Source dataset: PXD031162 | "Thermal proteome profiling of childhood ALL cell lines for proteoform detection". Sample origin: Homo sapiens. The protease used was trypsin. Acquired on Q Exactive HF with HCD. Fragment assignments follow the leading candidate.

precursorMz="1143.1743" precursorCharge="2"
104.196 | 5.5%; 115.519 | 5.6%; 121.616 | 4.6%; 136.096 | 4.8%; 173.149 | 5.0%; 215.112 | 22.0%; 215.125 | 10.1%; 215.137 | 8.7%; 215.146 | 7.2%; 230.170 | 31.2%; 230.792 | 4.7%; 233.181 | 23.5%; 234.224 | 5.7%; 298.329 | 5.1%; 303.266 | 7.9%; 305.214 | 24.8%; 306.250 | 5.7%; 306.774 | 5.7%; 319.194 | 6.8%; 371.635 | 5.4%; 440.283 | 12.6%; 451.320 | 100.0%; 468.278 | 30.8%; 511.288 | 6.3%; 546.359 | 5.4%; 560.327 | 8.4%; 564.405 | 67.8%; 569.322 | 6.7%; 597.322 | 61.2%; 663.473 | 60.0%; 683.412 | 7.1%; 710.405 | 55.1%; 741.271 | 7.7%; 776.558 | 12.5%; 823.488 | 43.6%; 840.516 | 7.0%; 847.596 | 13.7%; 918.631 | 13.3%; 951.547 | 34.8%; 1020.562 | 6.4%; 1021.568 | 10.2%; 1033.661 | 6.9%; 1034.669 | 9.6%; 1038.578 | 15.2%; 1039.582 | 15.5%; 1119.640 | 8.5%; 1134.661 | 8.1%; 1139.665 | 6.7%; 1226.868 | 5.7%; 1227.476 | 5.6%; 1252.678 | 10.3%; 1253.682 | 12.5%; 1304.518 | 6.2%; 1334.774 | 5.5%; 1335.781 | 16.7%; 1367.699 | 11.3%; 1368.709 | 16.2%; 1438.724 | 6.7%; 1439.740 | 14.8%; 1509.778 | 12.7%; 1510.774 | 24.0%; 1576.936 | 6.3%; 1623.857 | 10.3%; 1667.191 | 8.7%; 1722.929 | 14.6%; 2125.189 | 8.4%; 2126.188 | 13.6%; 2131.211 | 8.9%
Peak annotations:
cleaved tag: 305.214
a1: 440.283
y1: 451.320
b1: 468.278
y2: 564.405
a2: 569.322
b2: 597.322
y3: 663.473
b3: 710.405
y4: 776.558
b4: 823.488
y5: 847.596
y6: 918.631
b5: 951.547
b6-H2O: 1020.562
y7: 1033.661
b6: 1038.578
b6 isotope: 1039.582
b7-H2O: 1119.640
p-NH3++: 1134.661
b8: 1252.678
b8 isotope: 1253.682
y10: 1334.774
b9: 1367.699
b9 isotope: 1368.709
b11: 1509.778
Top candidate: [TMTpro]-YEILQSVDDAAIVIK[TMTpro] (confidence 0.99)
Mods: a TMTpro tag on the N-terminus and a TMTpro tag on K15 | Calculated monoisotopic mass: 2284.3175 Da | Precursor error: +7.2 ppm | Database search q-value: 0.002 | From protein: Interleukin enhancer-binding factor 3 (ILF3, Q12906) | Residues: 144-158 | Species: Homo sapiens | Order not fixed by the main ion series: V7-D8